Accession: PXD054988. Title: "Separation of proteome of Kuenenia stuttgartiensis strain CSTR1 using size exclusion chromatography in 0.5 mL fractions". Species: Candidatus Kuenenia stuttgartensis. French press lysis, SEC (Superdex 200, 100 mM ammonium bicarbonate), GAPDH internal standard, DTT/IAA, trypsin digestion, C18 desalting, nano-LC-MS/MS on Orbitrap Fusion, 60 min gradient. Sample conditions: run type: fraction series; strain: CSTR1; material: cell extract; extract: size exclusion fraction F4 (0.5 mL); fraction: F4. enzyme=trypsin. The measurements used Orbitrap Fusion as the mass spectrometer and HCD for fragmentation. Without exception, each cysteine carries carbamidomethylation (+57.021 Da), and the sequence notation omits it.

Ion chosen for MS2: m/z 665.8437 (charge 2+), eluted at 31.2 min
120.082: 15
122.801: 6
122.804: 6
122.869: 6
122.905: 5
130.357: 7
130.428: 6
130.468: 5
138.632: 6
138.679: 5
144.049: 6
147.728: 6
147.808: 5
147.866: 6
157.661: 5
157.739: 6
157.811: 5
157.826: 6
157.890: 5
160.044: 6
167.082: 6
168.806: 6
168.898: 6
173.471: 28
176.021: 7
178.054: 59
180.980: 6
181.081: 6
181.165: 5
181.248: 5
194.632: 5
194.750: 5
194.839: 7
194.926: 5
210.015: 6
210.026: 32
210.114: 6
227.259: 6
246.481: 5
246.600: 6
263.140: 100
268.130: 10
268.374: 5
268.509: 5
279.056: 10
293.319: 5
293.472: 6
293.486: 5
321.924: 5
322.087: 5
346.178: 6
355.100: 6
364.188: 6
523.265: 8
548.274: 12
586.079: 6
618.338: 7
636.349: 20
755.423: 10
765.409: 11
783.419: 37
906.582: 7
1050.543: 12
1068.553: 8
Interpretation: HTGNLLFPSTPF
Match confidence: 0.85
Modifications: none; Calculated mass: 1329.6717 Da; Precursor mass error: +0.8 ppm; Explained intensity: 39%; Cleavages seen: 5 of 11; From protein: Uncharacterized protein (KsCSTR_34700, Q1Q6Z4); Position in protein: 56-67; Order not shown by the fragments: H1-L5, P8-S9, P11-F12
Annotated peaks:
mz,ion
120.082,immonium F
263.140,y_2
346.178,y_3-18
364.188,y_3
523.265,b_5
548.274,y_5
618.338,b_6-18
636.349,b_6
755.423,a_7
765.409,b_7-18
783.419,b_7
1050.543,b_10-18
1068.553,b_10